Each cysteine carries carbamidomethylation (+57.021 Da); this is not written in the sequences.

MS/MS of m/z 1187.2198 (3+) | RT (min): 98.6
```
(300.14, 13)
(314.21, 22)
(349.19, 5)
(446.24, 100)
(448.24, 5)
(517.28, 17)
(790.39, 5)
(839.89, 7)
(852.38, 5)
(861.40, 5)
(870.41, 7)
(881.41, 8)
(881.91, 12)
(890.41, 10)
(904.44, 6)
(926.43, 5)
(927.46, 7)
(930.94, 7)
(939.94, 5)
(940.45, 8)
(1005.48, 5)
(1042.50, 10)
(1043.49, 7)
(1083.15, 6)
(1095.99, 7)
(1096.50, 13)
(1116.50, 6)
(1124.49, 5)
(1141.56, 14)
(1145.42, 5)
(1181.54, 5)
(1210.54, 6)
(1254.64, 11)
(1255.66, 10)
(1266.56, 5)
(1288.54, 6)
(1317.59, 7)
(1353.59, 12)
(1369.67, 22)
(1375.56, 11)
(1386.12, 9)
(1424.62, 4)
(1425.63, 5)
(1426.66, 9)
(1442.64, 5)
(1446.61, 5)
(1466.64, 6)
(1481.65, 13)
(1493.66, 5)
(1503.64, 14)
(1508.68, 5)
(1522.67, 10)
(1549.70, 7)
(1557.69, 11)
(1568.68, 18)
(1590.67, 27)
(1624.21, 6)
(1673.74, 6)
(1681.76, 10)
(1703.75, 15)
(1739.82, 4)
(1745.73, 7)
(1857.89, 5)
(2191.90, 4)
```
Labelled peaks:
y3 +MAK: 349.19
y4 +P: 446.24
y5 +A: 517.28
y7 +CL: 790.39
y8 +N: 904.44
y9 +T: 1005.48
y11 +CT: 1266.56
y12 +S: 1353.59
y13 +A: 1424.62
y14 +G: 1481.65
y15 +S: 1568.68
y16 +I: 1681.76
y21(2+): 1095.99
y27(2+): 1442.64
b3 +TIV: 314.21
b8: 927.46
b9 +D: 1042.50
b10 +V: 1141.56
b11 +L: 1254.64
b12 +D: 1369.67
b15(2+) +GTE[Cation:Na]: 839.89
b16(2+) +T: 890.41
b17(2+) +V: 939.94
b29(2+): 1557.69
b16-H2O(2+): 881.41
b16-NH3(2+): 881.91
b17-H2O(2+): 930.94
prec-NH3(3+): 1181.54
int. APM: 300.14
y21(2+) 13C: 1096.50
y13 13C: 1425.63
Candidate: TIVFNTNHDVLDGTETVISGASCTTNCLAPMAK and a sodium ion in place of a proton (+21.982 Da), position not fixed by the fragments, fairly confident
Protein: Glyceraldehyde-3-phosphate dehydrogenase (gapC, Q8DVV3) | Location: 131-163 | Species: Streptococcus mutans

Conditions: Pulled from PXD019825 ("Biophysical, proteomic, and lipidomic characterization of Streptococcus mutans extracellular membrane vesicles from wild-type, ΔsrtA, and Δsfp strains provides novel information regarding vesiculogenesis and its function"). The analysed material came from Streptococcus mutans serotype C. Sample details: material: cytoplasmic membrane; medium: Terleckyj defined medium; genotype: srtA deletion. Digestion protease: trypsin. MS instrument: Q Exactive HF.